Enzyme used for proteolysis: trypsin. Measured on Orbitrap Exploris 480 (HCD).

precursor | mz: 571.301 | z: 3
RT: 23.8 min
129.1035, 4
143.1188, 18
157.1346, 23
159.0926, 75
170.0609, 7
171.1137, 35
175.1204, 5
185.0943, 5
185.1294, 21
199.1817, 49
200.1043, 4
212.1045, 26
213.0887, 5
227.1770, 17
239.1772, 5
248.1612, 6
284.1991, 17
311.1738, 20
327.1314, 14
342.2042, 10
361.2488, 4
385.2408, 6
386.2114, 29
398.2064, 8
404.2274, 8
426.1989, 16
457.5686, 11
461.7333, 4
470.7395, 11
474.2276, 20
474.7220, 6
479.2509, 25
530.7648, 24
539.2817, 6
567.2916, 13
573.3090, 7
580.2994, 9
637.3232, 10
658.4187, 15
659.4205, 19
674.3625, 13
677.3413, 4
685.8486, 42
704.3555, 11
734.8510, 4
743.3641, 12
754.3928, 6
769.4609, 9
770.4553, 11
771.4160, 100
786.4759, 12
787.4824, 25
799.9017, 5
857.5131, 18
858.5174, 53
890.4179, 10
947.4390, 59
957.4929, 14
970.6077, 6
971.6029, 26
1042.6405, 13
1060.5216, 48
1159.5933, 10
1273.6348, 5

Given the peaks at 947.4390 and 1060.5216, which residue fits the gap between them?
Here the gap is 113.0826, a match for leucine or isoleucine (L/I) with its residue mass of 113.0841.

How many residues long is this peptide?
Number of residues: 16.

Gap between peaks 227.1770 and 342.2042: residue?
A difference of 115.0272 is observed; it matches aspartate (D), residue mass 115.0269.

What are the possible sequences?
#1 ILDPNVLGGEHYGTAR (high)

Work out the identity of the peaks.
y1 = 175.1204 | a2 = 199.1817 | b2 = 227.1770 | int PNV = 311.1738 | int DPN = 327.1314 | b3 = 342.2042 | y4 = 404.2274 | int DPNV = 426.1989 | y13+++ = 457.5686 | y9++ = 474.2276 | y10++ = 530.7648 | y5 = 567.2916 | b11++ = 573.3090 | y11++ = 580.2994 | y12++ = 637.3232 | y13-NH3++ = 677.3413 | y13++ = 685.8486 | y6 = 704.3555 | y14-NH3++ = 734.8510 | y14++ = 743.3641 | y15++ = 799.9017 | y8 = 890.4179 | y9 = 947.4390 | y10 = 1060.5216 | y11 = 1159.5933 | y12 = 1273.6348